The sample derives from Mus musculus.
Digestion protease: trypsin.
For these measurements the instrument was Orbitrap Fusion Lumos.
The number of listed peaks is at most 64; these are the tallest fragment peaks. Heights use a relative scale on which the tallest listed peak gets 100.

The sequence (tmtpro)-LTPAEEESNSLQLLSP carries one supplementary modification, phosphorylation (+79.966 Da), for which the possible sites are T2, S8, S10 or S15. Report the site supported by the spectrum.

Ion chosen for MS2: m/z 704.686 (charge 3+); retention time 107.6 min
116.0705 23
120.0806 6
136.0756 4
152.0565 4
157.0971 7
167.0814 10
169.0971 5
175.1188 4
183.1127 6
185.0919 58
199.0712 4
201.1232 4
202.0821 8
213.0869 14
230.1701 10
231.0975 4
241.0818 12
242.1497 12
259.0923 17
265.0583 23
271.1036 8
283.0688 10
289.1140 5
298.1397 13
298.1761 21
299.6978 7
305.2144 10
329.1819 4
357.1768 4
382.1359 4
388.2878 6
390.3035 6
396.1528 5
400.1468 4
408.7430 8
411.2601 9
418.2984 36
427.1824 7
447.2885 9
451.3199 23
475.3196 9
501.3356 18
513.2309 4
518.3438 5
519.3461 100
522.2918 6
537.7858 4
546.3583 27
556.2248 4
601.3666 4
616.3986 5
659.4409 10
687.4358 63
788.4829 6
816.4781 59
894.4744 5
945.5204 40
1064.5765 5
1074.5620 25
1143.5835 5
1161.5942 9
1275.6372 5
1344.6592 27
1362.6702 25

It sits on S15: (tmtpro)-LTPAEEESNSLQLLS(ph)P. ion(s): y2 at 283.0688, y3 at 396.1528 and b10 at 1362.6702 | fits: S15 | does not fit: S10. Supporting ion data: y2 at 283.0688, b8 at 1161.5942 and b10 at 1362.6702. Fit: S15, not S8. Evidence: b2 at 519.3461, b4 at 687.4358 and b5 at 816.4781. Fits S15. Does not fit T2.

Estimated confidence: 99%
Ions assigned: 116.07 (y1); 169.10 (internal-PA); 183.11 (internal-SL-H2O); 185.09 (y2-H3PO4); 201.12 (internal-SL); 202.08 (internal-SN); 231.10 (internal-EE-CO); 241.08 (internal-EE-H2O); 242.15 (internal-LQ); 259.09 (internal-EE); 265.06 (y2-H2O); 271.10 (internal-SNS-H2O); 283.07 (y2); 289.11 (internal-SNS); 298.14 (internal-PAE); 298.18 (y3-H3PO4); 305.21 (tag ion); 329.18 (internal-SLQ); 390.30 (a1); 396.15 (y3); 411.26 (y4-H3PO4); 418.30 (b1); 427.18 (internal-PAEE); 501.34 (b2-H2O); 519.35 (b2); 556.22 (internal-PAEEE); 616.40 (b3); 659.44 (a4); 687.44 (b4); 788.48 (a5); 816.48 (b5); 945.52 (b6); 1074.56 (b7); 1143.58 (b8-H2O); 1161.59 (b8); 1275.64 (b9); 1344.66 (b10-H2O); 1362.67 (b10)